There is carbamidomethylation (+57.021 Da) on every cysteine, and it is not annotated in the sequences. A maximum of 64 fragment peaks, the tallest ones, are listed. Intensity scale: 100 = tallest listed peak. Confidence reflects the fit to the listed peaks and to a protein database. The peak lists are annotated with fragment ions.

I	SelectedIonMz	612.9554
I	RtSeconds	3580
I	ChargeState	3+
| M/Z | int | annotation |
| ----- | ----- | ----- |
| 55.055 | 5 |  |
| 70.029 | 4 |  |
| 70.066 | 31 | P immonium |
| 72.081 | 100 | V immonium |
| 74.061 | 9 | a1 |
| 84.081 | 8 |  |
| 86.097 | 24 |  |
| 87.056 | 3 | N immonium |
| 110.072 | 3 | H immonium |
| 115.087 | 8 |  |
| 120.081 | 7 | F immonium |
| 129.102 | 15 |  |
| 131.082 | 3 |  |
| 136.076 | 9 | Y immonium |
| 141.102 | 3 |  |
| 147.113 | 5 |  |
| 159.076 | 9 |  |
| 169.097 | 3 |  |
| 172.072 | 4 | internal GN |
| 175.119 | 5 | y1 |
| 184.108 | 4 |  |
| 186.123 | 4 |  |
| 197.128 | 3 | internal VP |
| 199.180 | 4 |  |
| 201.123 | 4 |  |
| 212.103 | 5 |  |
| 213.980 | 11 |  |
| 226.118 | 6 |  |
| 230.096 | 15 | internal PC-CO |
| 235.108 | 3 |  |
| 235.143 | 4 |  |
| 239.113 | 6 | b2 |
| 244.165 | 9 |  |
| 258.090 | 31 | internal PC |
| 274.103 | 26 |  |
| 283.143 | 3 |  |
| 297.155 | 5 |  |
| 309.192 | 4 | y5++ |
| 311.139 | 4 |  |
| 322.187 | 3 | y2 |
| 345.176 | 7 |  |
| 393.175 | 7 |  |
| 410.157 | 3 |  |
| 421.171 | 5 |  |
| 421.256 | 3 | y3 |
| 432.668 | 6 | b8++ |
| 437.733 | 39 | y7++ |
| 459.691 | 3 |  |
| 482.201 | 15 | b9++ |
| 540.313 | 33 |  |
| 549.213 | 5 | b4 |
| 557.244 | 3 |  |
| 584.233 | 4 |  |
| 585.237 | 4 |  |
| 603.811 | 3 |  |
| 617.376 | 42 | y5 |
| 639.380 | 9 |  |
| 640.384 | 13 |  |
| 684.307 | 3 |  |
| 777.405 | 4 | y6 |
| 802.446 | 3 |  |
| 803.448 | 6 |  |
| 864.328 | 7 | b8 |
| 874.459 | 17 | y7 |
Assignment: THYM(ox)SGGNVPCPVVFR
Conf.: firm, 99%
Chemical formula: C80H121N23O23S2; Theoretical neutral mass: 1835.8447 Da; Mass error: -0.2 ppm; Explained intensity: 56%; Order not fixed by the main ion series: T1-H2, Y3-M4, S5-N8, P12-V13
Likely also present: TGDFYVPAQPK, charge 2, m/z 611.81; its peaks: y1 147.113, b2 159.076, y2 244.165, b3 274.103, b4 421.171, y5 540.313, b5 584.233, y6 639.380, y7 802.446

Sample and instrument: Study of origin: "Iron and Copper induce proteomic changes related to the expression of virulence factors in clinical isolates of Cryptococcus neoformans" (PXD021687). The material is from Cryptococcus neoformans VNI. Recorded for this sample: strain: clinical isolate 2807 (VNI); material: cytoplasmic protein extract of yeast cells; medium: minimal medium. Peptides were produced with trypsin as the protease. Instrument = Q Exactive HF.